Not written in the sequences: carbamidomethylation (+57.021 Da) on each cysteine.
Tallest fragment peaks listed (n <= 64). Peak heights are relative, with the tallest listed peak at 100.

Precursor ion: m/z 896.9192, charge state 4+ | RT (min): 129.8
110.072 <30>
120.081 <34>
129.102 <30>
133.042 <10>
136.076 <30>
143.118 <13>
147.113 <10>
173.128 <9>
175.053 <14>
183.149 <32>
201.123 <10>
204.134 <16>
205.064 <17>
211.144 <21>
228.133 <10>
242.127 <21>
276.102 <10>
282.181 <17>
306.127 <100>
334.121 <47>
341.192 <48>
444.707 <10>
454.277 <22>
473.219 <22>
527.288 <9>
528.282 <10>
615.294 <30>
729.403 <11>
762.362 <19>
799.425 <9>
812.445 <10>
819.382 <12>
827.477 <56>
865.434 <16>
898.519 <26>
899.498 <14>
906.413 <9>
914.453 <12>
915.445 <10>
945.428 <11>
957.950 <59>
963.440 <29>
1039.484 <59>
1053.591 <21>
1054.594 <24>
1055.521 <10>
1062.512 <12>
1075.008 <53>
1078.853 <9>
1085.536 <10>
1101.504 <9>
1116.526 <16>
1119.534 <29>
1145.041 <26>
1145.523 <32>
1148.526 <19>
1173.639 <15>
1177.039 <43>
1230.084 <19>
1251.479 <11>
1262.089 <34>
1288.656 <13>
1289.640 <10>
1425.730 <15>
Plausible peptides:
#1 M(+15.99)WPLAFGSGVGLGM(+15.99)AYSNCQHDFQAPYLLHGK (confidence 0.99)
PTMs: oxidation on M1 and oxidation on M14; Error: +0.0 ppm; Intensity explained: 76%; Cleavages seen: 22 of 31; Source protein: MICOS complex subunit Mic10 (Micos10, Q7TNS2); Species: Mus musculus; Order taken from the database: M1-W2, P3-A5, S17-Q20, F23-Q24, P26-L28
Peak assignments: 110.072 -> immonium H; 120.081 -> immonium F; 129.102 -> y1-H2O; 133.042 -> immonium C(cam); 136.076 -> immonium Y; 147.113 -> y1; 183.149 -> internal PL-CO; 204.134 -> y2; 205.064 -> internal GM(+15.99); 211.144 -> internal PL; 228.133 -> internal GLG; 276.102 -> internal GM(+15.99)A; 282.181 -> internal PLA; 306.127 -> a2; 334.121 -> b2; 341.192 -> y3; 454.277 -> y4; 615.294 -> b5; 762.362 -> b6; 819.382 -> b7; 827.477 -> y7; 898.519 -> y8; 906.413 -> b8; 945.428 -> b9-H2O; 957.950 -> y16++; 963.440 -> b9; 1039.484 -> y17++; 1062.512 -> b10; 1075.008 -> y18++; 1101.504 -> b11-H2O; 1116.526 -> y19-CH4SO++; 1119.534 -> b11; 1148.526 -> y19++; 1173.639 -> y10; 1177.039 -> y20++; 1230.084 -> y22-CH4SO++; 1262.089 -> y22++; 1288.656 -> y11; 1289.640 -> b13; 1425.730 -> y12

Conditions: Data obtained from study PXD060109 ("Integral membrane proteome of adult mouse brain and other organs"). The sample originates from Mus musculus. The proteins underwent trypsin digestion.